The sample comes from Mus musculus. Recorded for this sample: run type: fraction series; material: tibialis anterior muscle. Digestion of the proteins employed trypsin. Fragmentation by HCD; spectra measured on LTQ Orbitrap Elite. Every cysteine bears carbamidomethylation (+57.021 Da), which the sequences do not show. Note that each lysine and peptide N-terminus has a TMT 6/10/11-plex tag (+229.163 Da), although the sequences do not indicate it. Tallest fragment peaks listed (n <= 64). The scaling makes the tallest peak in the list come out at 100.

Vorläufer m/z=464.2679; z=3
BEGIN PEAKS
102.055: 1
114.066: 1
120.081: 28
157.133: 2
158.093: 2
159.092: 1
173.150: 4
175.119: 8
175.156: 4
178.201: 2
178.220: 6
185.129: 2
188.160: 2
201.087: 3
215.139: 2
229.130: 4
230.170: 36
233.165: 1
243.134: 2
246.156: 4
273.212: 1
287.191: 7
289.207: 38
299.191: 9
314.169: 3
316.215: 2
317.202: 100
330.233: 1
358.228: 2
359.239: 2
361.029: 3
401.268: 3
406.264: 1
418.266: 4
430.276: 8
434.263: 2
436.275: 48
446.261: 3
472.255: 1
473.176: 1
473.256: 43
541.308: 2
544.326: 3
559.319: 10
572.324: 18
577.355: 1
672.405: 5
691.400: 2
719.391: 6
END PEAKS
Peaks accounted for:
175.119  y1
246.156  y2
359.239  y3
430.276  y4
559.319  y5
672.405  y6
287.191  b1
358.228  b2
473.256  b3
572.324  b4
719.391  b5
158.093  y1-NH3
229.130  y2-NH3
541.308  y5-H2O
330.233  a2
544.326  a4
691.400  a5
314.169  LEA internal
102.055  imm E
120.081  imm F
230.170  intact tag
ID: GADVFLEALAR (0.99)
PTMs: only the fixed ones
Formula: C60[13C]4H104N15[15N]O18
Theoretical neutral mass: 1389.7819 Da
Bond coverage: 10 of 10
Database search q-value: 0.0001
Protein: Glycogen [starch] synthase, muscle (Gys1, Q9Z1E4)
Protein positions: 338-348
Observed mass: 1389.782 Da
Stretches of unproven order: none